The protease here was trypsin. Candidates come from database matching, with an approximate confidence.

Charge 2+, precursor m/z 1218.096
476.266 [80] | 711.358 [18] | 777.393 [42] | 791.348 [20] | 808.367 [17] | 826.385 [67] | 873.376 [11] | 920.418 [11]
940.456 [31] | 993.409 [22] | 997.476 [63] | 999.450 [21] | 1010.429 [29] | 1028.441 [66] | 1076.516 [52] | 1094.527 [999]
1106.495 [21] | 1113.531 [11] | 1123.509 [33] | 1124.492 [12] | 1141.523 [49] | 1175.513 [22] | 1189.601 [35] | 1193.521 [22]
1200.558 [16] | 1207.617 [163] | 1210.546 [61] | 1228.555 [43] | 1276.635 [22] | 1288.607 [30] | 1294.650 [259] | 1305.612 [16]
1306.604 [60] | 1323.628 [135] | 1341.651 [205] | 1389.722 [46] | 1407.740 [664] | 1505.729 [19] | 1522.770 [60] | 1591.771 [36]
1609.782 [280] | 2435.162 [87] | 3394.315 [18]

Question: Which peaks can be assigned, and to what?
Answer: 476.266 [y4], 777.393 [y7 +SVD], 940.456 [y8 +Y], 997.476 [y9 +G], 1094.527 [y10 +P], 1207.617 [y11 +L], 1294.650 [y12 +S], 1407.740 [y13 +L], 1522.770 [y14 +D], 1609.782 [y15 +S], 711.358 [b6], 826.385 [b7 +D], 1028.441 [b9 +SD], 1141.523 [b10 +L], 1228.555 [b11 +S], 1341.651 [b12 +L], 1076.516 [y10-H2O], 1189.601 [y11-H2O], 1276.635 [y12-H2O], 1389.722 [y13-H2O], 1505.729 [y14-NH3], 1591.771 [y15-H2O], 808.367 [b7-H2O], 1010.429 [b9-H2O], 1123.509 [b10-H2O], 1124.492 [b10-NH3], 1210.546 [b11-H2O], 1323.628 [b12-H2O], 1113.531 [a10], 1200.558 [a11], 2435.162 [parent]

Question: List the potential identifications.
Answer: HQANLFDSDLSLPGYSVDAMVR
Confidence: 0.99

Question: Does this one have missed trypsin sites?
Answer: None present.

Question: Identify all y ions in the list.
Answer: y4, y7, y8, y9, y10, y11, y12, y13, y14 and y15.

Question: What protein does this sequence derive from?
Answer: Peroxiredoxin (cotE, Q18BV5), residues 566 to 587.

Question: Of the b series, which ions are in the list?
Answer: b6, b7, b9, b10, b11 and b12.